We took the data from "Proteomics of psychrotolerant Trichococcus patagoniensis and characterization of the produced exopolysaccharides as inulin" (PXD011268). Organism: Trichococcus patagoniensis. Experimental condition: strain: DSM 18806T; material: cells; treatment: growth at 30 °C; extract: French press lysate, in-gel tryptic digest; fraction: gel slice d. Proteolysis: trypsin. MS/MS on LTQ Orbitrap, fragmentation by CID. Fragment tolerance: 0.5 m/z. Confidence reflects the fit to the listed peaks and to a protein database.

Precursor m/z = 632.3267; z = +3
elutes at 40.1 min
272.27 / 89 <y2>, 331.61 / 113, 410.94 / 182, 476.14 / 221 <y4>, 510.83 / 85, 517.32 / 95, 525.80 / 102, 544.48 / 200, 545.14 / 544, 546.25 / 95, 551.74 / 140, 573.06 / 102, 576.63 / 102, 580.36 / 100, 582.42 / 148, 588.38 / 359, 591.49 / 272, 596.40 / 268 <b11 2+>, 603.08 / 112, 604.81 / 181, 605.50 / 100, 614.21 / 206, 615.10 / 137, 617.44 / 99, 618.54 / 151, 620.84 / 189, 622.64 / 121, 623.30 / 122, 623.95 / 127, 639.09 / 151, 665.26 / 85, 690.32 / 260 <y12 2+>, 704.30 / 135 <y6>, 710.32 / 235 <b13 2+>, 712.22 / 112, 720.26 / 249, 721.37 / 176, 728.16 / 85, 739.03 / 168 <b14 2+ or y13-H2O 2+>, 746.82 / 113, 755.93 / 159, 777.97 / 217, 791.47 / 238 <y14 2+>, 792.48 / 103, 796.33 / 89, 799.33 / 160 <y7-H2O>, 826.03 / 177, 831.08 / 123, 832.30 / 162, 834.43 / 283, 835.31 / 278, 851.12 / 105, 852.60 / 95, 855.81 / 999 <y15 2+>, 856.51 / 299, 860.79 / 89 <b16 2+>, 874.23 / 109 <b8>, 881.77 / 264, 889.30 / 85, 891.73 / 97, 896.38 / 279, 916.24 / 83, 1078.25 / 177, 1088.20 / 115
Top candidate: LAESDTEKGFLLDGFPR
Confidence: 0.99
Other contenders: none found
Mods: none
Calculated monoisotopic mass: 1893.9472 Da
Error: +5.8 ppm
Cleavages seen: 8 of 16
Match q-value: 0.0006
Protein: Adenylate kinase (adk, A0A2T5IP74)
Species: Trichococcus patagoniensis
Observed mass: 1893.958 Da
Order taken from the database: L1-A2, S4-D5, T6-K8, G9-L11, L12-D13, G14-F15